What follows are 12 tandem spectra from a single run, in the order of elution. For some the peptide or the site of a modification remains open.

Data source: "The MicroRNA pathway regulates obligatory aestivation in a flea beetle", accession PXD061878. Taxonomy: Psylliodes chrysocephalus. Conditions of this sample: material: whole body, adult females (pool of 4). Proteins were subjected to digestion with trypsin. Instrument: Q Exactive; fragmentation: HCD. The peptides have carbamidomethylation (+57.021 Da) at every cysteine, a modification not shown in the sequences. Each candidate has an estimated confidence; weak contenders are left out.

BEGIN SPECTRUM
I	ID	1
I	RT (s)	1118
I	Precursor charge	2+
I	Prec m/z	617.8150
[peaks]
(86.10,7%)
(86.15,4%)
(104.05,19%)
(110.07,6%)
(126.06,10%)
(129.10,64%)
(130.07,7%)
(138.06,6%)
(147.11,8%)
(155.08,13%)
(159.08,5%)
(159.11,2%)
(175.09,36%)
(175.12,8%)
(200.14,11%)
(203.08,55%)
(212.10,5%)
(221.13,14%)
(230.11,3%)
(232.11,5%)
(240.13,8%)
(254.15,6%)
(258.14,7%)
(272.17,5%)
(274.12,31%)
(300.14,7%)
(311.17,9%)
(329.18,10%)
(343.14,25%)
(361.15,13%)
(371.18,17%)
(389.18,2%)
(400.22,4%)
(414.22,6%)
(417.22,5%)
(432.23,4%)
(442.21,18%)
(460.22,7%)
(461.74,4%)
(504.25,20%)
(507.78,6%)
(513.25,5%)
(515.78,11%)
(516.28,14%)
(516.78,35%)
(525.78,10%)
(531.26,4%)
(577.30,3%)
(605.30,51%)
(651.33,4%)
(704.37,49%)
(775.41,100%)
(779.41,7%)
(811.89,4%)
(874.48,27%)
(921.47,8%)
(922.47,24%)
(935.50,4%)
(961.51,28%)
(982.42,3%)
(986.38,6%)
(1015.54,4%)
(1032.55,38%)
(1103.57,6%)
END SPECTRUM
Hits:
  MAASVAVTSQNR, 99%
What each peak is:
- 104.05: Imm-M
- 159.08: int AS
- 175.09: a2
- 175.12: y1
- 203.08: b2
- 212.10: int AAS-H2O
- 230.11: int AAS
- 240.13: int ASV-H2O
- 258.14: int ASV
- 274.12: b3
- 329.18: int AASV
- 343.14: b4-H2O
- 361.15: b4
- 417.22: y3
- 432.23: a5
- 442.21: b5-H2O
- 460.22: b5
- 504.25: y4
- 507.78: y10-H2O^2+
- 513.25: b6-H2O
- 531.26: b6
- 605.30: y5
- 704.37: y6
- 775.41: y7
- 874.48: y8
- 961.51: y9
- 1032.55: y10
- 1103.57: y11

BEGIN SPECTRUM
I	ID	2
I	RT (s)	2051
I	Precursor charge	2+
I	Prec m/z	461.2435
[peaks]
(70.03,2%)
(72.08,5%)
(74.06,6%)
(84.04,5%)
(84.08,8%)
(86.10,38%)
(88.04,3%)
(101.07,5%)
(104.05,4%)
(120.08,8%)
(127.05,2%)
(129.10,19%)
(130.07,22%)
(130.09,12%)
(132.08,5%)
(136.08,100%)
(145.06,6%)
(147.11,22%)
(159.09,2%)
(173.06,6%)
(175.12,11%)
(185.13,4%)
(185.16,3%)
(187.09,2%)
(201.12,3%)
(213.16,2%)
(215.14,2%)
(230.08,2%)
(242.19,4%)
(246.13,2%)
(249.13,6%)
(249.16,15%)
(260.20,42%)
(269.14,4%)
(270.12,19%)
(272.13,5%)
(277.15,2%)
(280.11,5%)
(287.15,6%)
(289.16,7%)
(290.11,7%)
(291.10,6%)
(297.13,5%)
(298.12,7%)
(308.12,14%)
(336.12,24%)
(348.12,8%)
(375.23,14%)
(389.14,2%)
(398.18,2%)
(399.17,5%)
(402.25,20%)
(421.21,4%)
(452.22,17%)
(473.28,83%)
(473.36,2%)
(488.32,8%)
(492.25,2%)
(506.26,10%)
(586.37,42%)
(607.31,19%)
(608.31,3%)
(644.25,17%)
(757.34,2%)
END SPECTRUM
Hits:
  DNGFIISR, 60%
  WKTMLDK, 10%
What each peak is (best match):
- 86.10: Imm-L/I
- 88.04: a1
- 120.08: Imm-F
- 175.12: y1
- 230.08: b2
- 375.23: y3
- 488.32: y4

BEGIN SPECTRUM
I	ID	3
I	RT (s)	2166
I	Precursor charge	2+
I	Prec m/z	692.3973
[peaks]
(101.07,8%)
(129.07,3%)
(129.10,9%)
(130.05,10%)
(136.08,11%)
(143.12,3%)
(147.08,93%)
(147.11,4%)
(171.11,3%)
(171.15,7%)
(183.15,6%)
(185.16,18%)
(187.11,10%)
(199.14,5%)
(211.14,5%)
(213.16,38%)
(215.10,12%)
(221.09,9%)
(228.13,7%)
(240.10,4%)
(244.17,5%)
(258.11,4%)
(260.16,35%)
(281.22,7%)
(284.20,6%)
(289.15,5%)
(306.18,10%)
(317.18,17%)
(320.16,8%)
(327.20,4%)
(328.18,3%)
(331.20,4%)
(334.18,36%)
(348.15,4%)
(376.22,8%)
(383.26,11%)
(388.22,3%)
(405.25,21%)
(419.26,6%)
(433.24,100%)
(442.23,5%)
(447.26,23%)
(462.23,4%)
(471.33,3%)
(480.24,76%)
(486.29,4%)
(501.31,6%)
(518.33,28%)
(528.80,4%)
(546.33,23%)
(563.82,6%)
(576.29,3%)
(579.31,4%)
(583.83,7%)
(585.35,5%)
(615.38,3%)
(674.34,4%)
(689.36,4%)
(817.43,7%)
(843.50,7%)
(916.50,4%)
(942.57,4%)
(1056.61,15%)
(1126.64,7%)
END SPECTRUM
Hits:
  DVLNVDLATAKPK, 90%
What each peak is:
- 129.10: y1-H2O
- 147.11: y1
- 187.11: a2
- 215.10: b2
- 244.17: y2
- 328.18: b3
- 442.23: b4
- 528.80: y10^2+
- 585.35: y11^2+
- 615.38: y6
- 843.50: y8
- 942.57: y9
- 1056.61: y10

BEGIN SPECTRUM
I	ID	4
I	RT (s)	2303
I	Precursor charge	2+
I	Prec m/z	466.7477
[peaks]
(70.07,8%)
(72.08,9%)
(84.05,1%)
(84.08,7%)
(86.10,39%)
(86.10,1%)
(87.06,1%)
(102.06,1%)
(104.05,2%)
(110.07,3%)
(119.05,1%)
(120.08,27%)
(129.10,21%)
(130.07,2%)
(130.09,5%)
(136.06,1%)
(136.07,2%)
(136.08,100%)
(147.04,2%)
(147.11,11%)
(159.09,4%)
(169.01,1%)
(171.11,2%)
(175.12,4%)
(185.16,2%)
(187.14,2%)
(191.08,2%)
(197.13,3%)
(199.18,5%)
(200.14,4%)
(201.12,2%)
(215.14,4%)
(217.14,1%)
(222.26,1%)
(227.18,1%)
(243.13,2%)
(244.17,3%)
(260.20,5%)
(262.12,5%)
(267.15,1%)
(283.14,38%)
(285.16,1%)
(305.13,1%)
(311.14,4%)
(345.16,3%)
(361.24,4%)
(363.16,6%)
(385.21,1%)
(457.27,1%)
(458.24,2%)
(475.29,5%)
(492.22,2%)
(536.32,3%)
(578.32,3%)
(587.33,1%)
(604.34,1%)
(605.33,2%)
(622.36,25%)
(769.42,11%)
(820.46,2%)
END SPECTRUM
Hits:
  YFFNTIK, 99%
What each peak is:
- 84.08: Imm-K-NH3
- 86.10: Imm-L/I
- 87.06: Imm-N
- 120.08: Imm-F
- 129.10: y1-H2O
- 130.09: y1-NH3
- 136.08: Imm-Y
- 147.11: y1
- 187.14: int TI-CO
- 197.13: int TI-H2O
- 215.14: int TI
- 260.20: y2
- 262.12: int FN
- 283.14: a2
- 311.14: b2
- 345.16: int FNT-H2O
- 361.24: y3
- 363.16: int FNT
- 385.21: y6^2+
- 457.27: y4-H2O
- 475.29: y4
- 604.34: y5-H2O
- 605.33: y5-NH3
- 622.36: y5
- 769.42: y6

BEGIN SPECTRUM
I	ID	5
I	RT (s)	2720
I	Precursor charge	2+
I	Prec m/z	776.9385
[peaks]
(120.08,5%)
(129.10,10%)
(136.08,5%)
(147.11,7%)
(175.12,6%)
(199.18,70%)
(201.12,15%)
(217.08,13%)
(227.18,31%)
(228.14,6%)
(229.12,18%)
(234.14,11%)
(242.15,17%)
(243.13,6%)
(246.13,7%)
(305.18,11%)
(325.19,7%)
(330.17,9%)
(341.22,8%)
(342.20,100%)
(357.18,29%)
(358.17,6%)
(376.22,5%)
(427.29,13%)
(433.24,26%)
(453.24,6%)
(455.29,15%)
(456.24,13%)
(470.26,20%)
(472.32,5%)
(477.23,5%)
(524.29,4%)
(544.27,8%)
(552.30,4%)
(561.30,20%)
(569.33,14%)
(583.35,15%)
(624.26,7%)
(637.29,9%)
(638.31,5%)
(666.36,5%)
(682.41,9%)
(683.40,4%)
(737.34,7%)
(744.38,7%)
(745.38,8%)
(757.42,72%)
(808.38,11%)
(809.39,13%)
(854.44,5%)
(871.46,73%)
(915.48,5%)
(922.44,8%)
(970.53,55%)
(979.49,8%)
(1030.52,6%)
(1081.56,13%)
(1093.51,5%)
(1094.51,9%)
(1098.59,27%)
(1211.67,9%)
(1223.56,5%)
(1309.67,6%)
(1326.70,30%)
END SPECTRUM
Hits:
  IIDLQVNPVQGAASK, 99%
What each peak is:
- 129.10: y1-H2O
- 147.11: y1
- 199.18: a2
- 201.12: int ID-CO
- 227.18: b2
- 228.14: int QV
- 229.12: int ID
- 234.14: y2
- 242.15: int LQ
- 305.18: y3
- 325.19: int PVQ
- 341.22: int LQV
- 342.20: b3
- 357.18: int DLQ
- 376.22: y4
- 427.29: a4
- 433.24: y5
- 453.24: int PVQGA
- 455.29: b4
- 470.26: int IDLQ
- 544.27: y6-NH3
- 561.30: y6
- 583.35: b5
- 682.41: b6
- 757.42: y8
- 854.44: y9-NH3
- 871.46: y9
- 970.53: y10
- 1081.56: y11-NH3
- 1098.59: y11
- 1211.67: y12
- 1309.67: y13-NH3
- 1326.70: y13

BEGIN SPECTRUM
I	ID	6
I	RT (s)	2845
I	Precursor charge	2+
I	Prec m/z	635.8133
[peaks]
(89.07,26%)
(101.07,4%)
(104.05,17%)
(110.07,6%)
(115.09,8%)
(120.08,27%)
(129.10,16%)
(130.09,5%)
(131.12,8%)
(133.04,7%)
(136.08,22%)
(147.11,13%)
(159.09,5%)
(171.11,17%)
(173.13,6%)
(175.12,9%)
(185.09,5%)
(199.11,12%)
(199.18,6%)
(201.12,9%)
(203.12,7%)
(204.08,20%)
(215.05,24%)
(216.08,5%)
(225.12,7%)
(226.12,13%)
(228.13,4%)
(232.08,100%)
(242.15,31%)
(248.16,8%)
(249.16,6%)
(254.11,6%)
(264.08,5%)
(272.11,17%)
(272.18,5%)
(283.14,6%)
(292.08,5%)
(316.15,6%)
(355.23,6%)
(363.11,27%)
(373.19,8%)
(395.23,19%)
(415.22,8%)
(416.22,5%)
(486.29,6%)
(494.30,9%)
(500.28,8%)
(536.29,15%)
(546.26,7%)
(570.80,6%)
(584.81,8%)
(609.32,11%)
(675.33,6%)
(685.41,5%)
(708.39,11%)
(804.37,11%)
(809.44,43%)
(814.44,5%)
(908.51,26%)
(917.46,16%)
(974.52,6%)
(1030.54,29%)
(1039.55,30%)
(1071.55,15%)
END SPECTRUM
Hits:
  ACMVTVDVFTK, 99%
What each peak is:
- 104.05: Imm-M
- 120.08: Imm-F
- 129.10: y1-H2O
- 130.09: y1-NH3
- 133.04: Imm-C(cam)
- 147.11: y1
- 173.13: int VT-CO
- 201.12: int VT
- 204.08: a2
- 232.08: b2
- 248.16: y2
- 264.08: int CM-CO
- 292.08: int CM
- 316.15: int TVD
- 363.11: b3
- 395.23: y3
- 415.22: int VTVD
- 494.30: y4
- 609.32: y5
- 708.39: y6
- 809.44: y7
- 908.51: y8
- 1039.55: y9

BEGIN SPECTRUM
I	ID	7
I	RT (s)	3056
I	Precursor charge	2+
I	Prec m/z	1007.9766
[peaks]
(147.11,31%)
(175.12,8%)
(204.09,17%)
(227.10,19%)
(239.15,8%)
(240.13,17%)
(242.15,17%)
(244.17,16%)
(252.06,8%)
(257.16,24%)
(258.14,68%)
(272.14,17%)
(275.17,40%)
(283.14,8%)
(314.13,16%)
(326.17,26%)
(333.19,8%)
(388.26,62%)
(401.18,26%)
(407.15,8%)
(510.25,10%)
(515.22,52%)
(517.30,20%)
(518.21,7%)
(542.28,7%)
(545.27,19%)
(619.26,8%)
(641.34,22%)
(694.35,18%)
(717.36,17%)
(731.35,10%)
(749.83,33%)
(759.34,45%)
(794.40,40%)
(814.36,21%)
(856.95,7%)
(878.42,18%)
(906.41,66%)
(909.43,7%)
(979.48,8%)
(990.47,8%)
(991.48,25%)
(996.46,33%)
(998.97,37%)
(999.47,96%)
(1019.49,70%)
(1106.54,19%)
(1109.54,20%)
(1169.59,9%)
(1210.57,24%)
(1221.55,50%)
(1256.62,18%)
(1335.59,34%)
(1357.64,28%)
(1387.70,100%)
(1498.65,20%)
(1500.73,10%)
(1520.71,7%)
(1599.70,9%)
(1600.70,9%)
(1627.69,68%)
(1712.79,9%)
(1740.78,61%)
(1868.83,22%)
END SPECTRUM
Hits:
  RDENPFFLSDNYELQK, 99%
What each peak is:
- 147.11: y1
- 242.15: int LQ
- 257.16: y2-H2O
- 258.14: y2-NH3
- 272.14: b2
- 275.17: y2
- 388.26: y3
- 401.18: b3
- 407.15: int NYE
- 510.25: b8^2+
- 515.22: b4
- 517.30: y4
- 731.35: a6
- 749.83: b12^2+
- 759.34: b6
- 794.40: y6
- 814.36: b13^2+
- 878.42: a7
- 906.41: b7
- 909.43: y7
- 996.46: y8
- 998.97: prec-H2O^2+
- 999.47: prec-NH3^2+
- 1019.49: b8
- 1106.54: b9
- 1109.54: y9
- 1221.55: b10
- 1256.62: y10
- 1335.59: b11
- 1498.65: b12
- 1500.73: y12
- 1599.70: a13
- 1600.70: a13 isotope
- 1627.69: b13
- 1712.79: a14
- 1740.78: b14
- 1868.83: b15

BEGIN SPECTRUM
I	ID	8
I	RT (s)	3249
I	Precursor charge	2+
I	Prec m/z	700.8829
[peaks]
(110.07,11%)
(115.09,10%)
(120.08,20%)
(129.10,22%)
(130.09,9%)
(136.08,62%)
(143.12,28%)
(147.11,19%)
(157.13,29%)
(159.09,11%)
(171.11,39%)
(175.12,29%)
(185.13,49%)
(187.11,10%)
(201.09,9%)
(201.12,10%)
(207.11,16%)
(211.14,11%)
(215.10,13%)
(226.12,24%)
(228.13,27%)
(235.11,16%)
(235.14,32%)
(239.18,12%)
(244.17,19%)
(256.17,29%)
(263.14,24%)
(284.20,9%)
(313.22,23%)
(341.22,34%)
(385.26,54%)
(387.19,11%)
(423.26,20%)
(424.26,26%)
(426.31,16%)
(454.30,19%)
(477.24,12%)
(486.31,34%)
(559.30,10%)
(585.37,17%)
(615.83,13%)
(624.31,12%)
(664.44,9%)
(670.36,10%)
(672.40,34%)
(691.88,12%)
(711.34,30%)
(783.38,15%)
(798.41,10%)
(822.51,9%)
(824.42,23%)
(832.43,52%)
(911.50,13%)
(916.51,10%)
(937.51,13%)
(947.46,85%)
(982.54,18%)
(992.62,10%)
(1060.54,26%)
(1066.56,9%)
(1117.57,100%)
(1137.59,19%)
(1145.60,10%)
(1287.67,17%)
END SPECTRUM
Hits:
  IGIGLDCSVTPLR, 99%
What each peak is:
- 143.12: a2
- 171.11: b2
- 175.12: y1
- 187.11: int SV
- 201.12: int VT
- 211.14: int PL
- 228.13: int GIG
- 284.20: b3
- 313.22: a4
- 341.22: b4
- 385.26: y3
- 426.31: a5
- 454.30: b5
- 486.31: y4
- 585.37: y5
- 615.83: y11^2+
- 672.40: y6
- 691.88: prec-H2O^2+
- 832.43: y7
- 947.46: y8
- 1060.54: y9
- 1117.57: y10
- 1287.67: y12

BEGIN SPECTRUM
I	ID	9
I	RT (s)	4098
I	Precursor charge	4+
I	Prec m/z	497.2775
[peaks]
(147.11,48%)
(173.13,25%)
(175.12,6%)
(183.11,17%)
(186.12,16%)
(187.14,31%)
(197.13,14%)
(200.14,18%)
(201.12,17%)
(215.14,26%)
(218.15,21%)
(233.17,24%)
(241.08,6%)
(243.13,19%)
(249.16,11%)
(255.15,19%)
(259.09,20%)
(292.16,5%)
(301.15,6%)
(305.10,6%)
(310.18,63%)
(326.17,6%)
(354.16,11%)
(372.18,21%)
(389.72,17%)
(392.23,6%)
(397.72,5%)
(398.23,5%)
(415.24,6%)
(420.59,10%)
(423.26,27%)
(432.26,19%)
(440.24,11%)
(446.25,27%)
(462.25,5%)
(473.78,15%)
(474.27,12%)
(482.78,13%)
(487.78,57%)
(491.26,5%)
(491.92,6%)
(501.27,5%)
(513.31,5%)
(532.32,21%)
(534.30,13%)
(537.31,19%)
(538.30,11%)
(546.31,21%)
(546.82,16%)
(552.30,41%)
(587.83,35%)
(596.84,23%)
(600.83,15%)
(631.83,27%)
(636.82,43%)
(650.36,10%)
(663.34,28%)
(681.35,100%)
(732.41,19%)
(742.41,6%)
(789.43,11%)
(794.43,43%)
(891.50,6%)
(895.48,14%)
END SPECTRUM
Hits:
  GKDVIHQLTVTLEELYK, 99%
What each peak is:
- 147.11: y1
- 173.13: int TV-CO
- 183.11: int TV-H2O
- 186.12: b2
- 187.14: int LT-CO
- 197.13: int LT-H2O
- 201.12: int TV
- 215.14: int LT
- 241.08: int EE-H2O
- 243.13: int LE
- 259.09: int EE
- 292.16: y2-H2O
- 301.15: b3
- 310.18: y2
- 354.16: int LEE-H2O
- 372.18: int LEE
- 389.72: b7^2+
- 397.72: y6^2+
- 398.23: b11^3+
- 423.26: y3
- 446.25: b8^2+
- 487.78: b9-H2O^2+
- 513.31: b5
- 534.30: y4-H2O
- 537.31: b10-H2O^2+
- 546.31: b10^2+
- 552.30: y4
- 587.83: b11-H2O^2+
- 596.84: b11^2+
- 650.36: b6
- 663.34: y5-H2O
- 681.35: y5
- 794.43: y6
- 891.50: b8
- 895.48: y7

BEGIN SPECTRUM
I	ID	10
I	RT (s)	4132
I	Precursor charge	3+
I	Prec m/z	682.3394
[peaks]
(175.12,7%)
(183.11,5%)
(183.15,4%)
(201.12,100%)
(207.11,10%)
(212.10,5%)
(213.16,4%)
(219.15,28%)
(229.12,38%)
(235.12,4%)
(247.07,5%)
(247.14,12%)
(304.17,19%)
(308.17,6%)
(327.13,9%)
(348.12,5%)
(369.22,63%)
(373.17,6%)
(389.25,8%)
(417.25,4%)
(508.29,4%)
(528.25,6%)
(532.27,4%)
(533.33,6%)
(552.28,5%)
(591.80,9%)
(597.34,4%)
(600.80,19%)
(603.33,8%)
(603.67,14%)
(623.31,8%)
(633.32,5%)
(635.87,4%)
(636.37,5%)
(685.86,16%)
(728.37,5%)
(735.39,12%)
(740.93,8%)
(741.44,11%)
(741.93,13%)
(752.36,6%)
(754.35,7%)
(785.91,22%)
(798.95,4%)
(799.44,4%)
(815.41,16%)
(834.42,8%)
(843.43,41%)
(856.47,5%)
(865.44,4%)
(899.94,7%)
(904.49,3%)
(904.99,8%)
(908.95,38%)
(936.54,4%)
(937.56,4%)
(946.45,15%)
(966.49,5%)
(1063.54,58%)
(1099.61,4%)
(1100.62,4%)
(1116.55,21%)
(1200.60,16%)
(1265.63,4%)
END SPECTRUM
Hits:
  DLMDTVGIHPTIAEEFTR, 98%
What each peak is:
- 175.12: y1
- 201.12: a2
- 229.12: b2
- 235.12: int HP
- 247.07: int MD
- 308.17: int GIH
- 348.12: int MDT
- 373.17: int DTVG
- 532.27: y9^2+
- 552.28: y4
- 591.80: y10-H2O^2+
- 600.80: y10^2+
- 685.86: y12^2+
- 735.39: y13^2+
- 752.36: y6
- 785.91: y14^2+
- 834.42: y15-H2O^2+
- 843.43: y15^2+
- 865.44: y7
- 899.94: y16-H2O^2+
- 908.95: y16^2+
- 966.49: y8
- 1063.54: y9
- 1200.60: y10
Probable second peptide in the scan: FVGLMSMIDPPR (2+), giving b2 247.14, b3 304.17, y3 369.22, b4 417.25, y5 597.34, y6 728.37, y7 815.41, y8 946.45, y10 1116.55

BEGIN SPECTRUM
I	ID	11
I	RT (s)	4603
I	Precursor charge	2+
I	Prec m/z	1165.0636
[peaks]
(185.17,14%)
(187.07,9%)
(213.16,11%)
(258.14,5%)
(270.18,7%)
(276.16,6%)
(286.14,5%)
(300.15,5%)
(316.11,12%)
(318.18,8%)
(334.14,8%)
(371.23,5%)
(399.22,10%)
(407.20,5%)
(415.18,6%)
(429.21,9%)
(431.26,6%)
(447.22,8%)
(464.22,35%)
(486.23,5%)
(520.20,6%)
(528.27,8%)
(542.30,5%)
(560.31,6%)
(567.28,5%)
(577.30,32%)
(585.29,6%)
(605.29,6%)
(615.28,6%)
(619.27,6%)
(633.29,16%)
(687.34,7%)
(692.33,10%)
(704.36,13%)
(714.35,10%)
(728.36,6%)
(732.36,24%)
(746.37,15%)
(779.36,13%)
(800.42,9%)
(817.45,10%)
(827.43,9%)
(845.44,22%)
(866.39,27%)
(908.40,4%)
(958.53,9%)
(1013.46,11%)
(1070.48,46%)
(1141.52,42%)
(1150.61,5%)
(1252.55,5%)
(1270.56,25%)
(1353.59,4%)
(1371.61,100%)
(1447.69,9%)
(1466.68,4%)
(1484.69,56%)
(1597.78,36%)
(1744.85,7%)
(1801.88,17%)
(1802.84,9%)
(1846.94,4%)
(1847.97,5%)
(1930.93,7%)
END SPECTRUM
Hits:
  LVGEEGFLITEAGFSSDIGMEK, 99%
What each peak is:
- 185.17: a2
- 187.07: int GE
- 213.16: b2
- 258.14: y2-H2O
- 270.18: b3
- 276.16: y2
- 286.14: int VGE
- 316.11: int GEE
- 318.18: int GFL
- 334.14: int EGF
- 371.23: a4
- 399.22: b4
- 407.20: y3
- 415.18: int VGEE
- 431.26: int GFLI
- 447.22: int EGFL
- 464.22: y4
- 528.27: b5
- 567.28: b6-H2O
- 577.30: y5
- 585.29: b6
- 692.33: y6
- 704.36: a7
- 714.35: b7-H2O
- 732.36: b7
- 779.36: y7
- 817.45: a8
- 827.43: b8-H2O
- 845.44: b8
- 866.39: y8
- 958.53: b9
- 1013.46: y9
- 1070.48: y10
- 1141.52: y11
- 1252.55: y12-H2O
- 1270.56: y12
- 1353.59: y13-H2O
- 1371.61: y13
- 1466.68: y14-H2O
- 1484.69: y14
- 1597.78: y15
- 1744.85: y16
- 1801.88: y17
- 1930.93: y18

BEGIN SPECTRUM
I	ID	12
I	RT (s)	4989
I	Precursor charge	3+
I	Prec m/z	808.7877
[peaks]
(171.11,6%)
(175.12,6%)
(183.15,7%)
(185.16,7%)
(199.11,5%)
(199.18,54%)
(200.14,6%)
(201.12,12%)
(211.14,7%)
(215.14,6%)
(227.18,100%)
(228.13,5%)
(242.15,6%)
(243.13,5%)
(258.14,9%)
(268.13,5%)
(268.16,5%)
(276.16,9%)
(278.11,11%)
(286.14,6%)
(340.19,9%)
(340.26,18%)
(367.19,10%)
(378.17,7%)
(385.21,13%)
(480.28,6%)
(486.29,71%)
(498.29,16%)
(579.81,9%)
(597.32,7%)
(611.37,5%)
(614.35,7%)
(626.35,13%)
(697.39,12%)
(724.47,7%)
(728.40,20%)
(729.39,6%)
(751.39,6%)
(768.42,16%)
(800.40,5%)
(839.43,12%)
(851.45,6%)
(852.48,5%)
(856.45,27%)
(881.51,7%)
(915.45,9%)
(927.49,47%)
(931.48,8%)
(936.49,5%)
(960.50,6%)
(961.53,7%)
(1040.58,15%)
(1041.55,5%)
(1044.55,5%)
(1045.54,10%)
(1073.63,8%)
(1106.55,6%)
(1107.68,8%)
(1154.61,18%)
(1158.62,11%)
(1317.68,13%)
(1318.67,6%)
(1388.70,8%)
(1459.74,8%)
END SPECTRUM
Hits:
  LIIPTSVIQAAYNLAQNQPLEK, 99%
What each peak is:
- 171.11: int PT-CO
- 183.15: int IP-CO
- 199.11: int PT
- 199.18: a2
- 200.14: int NL-CO
- 211.14: int IP
- 215.14: int LE-CO
- 227.18: b2
- 228.13: int NL
- 242.15: int IQ
- 243.13: int LE
- 258.14: y2-H2O
- 268.13: int PTS-H2O
- 276.16: y2
- 278.11: int YN
- 286.14: int PTS
- 340.19: int PLE
- 340.26: b3
- 385.21: int PTSV
- 486.29: y4
- 498.29: int PTSVI
- 597.32: y5-NH3
- 614.35: y5
- 626.35: int PTSVIQ
- 724.47: b7
- 728.40: y6
- 839.43: y7-NH3
- 856.45: y7
- 927.49: y8
- 1040.58: y9
- 1107.68: b11
- 1154.61: y10
- 1317.68: y11
- 1388.70: y12
- 1459.74: y13